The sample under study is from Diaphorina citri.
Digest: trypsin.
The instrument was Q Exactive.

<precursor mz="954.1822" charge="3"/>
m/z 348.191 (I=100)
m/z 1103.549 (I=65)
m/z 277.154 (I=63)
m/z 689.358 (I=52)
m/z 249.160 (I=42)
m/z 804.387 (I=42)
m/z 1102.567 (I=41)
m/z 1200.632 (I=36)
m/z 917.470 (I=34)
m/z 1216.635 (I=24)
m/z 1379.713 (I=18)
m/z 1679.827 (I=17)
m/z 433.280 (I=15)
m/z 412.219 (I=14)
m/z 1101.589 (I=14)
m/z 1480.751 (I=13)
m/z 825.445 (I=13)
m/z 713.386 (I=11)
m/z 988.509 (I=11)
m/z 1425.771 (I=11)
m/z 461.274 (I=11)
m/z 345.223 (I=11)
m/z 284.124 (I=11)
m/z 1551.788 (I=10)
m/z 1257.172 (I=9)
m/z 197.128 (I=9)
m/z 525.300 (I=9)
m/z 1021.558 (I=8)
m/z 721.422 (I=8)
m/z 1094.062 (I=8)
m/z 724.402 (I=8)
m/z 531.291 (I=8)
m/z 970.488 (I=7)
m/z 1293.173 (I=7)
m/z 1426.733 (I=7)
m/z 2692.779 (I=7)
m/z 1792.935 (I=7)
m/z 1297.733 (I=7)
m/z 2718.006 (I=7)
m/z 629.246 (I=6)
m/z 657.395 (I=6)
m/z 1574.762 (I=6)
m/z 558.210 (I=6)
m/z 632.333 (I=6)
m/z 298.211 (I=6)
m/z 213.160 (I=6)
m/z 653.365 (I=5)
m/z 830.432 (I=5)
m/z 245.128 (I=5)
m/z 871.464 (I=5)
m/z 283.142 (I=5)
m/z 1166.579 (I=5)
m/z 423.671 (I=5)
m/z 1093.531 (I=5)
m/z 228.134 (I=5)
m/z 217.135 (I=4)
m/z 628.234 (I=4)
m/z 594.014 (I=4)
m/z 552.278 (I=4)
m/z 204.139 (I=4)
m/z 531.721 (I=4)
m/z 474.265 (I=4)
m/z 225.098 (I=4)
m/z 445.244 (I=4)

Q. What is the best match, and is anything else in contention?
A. YLALPVPADKIQATYIWIDGTGEGIR
Probability: 99%

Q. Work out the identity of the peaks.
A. internal PV (197.128), a2 (249.160), b2 (277.154), internal PAD (284.124), internal LAL (298.211), y3 (345.223), b3 (348.191), internal PADK (412.219), a4 (433.280), b4 (461.274), y4 (474.265), internal PADKI (525.300), y5 (531.291), y10 2+ (552.278), y6 (632.333), internal PADKIQ (653.365), b6 (657.395), y7 (689.358), y8 (804.387), y9 (917.470), y20-NH3 2+ (1094.062), y20 2+ (1102.567), y10 (1103.549), y22 2+ (1200.632), y11 (1216.635), y23 2+ (1257.172), y12 (1379.713), y13 (1480.751), y14 (1551.788), y15 (1679.827), y16 (1792.935)

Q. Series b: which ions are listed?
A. b2, b3, b4 and b6.